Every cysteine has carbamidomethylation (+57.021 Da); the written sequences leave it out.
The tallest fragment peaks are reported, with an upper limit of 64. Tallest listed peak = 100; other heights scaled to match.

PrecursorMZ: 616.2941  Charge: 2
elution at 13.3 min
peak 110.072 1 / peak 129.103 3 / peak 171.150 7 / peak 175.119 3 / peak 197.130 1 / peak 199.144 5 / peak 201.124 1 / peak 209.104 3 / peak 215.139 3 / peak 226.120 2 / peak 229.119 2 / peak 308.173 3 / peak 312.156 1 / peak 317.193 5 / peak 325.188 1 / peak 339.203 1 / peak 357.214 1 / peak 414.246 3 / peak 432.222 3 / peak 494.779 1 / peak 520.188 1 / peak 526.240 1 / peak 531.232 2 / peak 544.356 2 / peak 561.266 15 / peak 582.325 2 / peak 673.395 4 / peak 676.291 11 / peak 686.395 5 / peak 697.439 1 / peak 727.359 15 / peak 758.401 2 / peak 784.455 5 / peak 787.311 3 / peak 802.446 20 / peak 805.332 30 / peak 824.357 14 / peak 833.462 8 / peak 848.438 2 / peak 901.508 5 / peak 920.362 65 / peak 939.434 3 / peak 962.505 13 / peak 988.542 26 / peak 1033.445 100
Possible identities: {"VVLDEDEDAAR": 0.99}
Modifications: none; Theoretical neutral mass: 1230.5728 Da; Mass error: +0.7 ppm; Intensity explained: 61%; Bond coverage: 8 of 10; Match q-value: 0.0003; Observed mass: 1230.574 Da; Residues the ladder does not order: none
What each peak is:
- 175.119: y1
- 317.193: y3
- 432.222: y4
- 561.266: y5
- 676.291: y6
- 805.332: y7
- 920.362: y8
- 1033.445: y9
- 199.144: b2
- 171.150: a2
- 201.124: int LD-CO
- 229.119: int LD

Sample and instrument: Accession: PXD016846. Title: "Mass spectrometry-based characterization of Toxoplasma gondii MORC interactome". Species listed for the study: Toxoplasma gondii RH and Toxoplasma gondii PRU. Recorded for this sample: genotype: HA-Flag-tagged MORC, ku80 knockout; material: parasite cell extract, affinity purified eluate gel band; treatment: anti-FLAG pull-down of MORC. Peptides were produced with trypsin as the protease.